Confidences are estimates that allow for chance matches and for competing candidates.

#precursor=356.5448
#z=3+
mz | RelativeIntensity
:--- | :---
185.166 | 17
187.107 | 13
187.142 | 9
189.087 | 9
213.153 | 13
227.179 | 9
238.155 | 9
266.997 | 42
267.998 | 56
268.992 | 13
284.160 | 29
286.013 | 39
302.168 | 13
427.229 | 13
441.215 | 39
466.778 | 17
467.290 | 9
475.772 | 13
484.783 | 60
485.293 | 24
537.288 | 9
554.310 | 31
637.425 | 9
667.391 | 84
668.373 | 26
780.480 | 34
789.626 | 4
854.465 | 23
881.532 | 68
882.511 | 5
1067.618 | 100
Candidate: VSTILLHER
Match probability: 0.99
Close rivals: none close
Mods: none
Elemental formula: C47H82N14O14
Calculated mass: 1066.6135 Da
Precursor error: -0.9 ppm
Matched intensity: 44%
Backbone bonds with an ion: 6 of 8
Explained peaks: 187.107 [b2], 189.087 [int ST], 227.179 [int IL], 441.215 [y3], 475.772 [y8-H2O^2], 484.783 [y8^2], 537.288 [y4-NH3], 554.310 [y4], 667.391 [y5], 780.480 [y6], 881.532 [y7]

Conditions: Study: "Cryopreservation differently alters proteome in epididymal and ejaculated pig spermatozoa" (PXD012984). Species sampled: Sus scrofa domesticus. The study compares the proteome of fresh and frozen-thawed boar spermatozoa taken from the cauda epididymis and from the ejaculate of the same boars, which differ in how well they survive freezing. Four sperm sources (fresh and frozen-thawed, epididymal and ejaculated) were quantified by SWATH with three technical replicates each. Experimental condition: material: spermatozoa. The enzyme used for digestion was trypsin. MS instrument: TripleTOF 5600.